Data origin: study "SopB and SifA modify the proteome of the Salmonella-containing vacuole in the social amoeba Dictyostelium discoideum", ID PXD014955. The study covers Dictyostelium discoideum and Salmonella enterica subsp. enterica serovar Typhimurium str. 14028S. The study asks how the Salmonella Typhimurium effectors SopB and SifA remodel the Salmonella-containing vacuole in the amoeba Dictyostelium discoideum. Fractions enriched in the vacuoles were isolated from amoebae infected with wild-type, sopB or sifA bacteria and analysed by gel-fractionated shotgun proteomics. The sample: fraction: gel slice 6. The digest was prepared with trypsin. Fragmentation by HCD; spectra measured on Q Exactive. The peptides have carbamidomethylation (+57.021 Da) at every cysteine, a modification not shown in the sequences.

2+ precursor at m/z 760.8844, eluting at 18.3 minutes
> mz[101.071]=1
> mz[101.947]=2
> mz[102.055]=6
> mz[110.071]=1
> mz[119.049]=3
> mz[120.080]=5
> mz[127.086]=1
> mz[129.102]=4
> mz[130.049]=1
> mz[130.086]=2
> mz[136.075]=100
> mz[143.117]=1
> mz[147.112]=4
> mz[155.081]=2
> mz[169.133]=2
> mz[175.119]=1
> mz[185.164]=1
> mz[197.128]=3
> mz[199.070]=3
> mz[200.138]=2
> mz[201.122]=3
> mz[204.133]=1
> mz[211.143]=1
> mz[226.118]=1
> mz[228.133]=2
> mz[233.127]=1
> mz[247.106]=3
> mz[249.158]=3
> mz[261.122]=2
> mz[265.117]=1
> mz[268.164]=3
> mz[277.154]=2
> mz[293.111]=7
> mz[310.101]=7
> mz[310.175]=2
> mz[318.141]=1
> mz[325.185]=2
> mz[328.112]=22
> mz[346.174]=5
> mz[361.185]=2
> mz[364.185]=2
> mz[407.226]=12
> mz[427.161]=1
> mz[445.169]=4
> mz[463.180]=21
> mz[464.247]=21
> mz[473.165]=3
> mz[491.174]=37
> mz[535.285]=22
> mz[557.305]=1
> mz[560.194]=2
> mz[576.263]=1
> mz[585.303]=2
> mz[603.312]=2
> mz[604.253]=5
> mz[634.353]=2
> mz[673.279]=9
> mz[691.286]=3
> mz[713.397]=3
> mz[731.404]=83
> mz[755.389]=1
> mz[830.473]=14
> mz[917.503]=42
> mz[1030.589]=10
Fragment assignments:
101.071 Q immonium
102.055 E immonium
127.086 int GP-28
129.102 y1-18
130.086 y1-17
136.075 Y immonium
147.112 y1
155.081 int GP
169.133 int VP-28
197.128 int VP
199.070 b2
201.122 int LS
226.118 int AGP
228.133 int VAG
233.127 int PY-28
249.158 int YL-28
261.122 int PY
265.117 int EY-28
268.164 int PVA
277.154 int YL
293.111 int EY
310.101 b3-18
310.175 y2
318.141 int GPY
325.185 int PVAG
328.112 b3
346.174 int YLS-18
364.185 int YLS
407.226 y3
463.180 a4
464.247 y4
473.165 b4-18
491.174 b4
535.285 y5
576.263 a5
585.303 int PVAGPY
604.253 b5
634.353 y6
673.279 b6-18
691.286 b6
731.404 y7
830.473 y8
917.503 y9
1030.589 y10
Possible identities: {"[Gln->pyro-Glu]-QSEYLSVPVAGPYK": "confident"}
Formula: C71H105N15O22
Theoretical neutral mass: 1519.7559 Da
Error: -1.1 ppm
Intensity explained: 92%
Backbone bonds with an ion: 12 of 13
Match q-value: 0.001
Protein's organism: Dictyostelium discoideum
Order not fixed by the main ion series: Q1-S2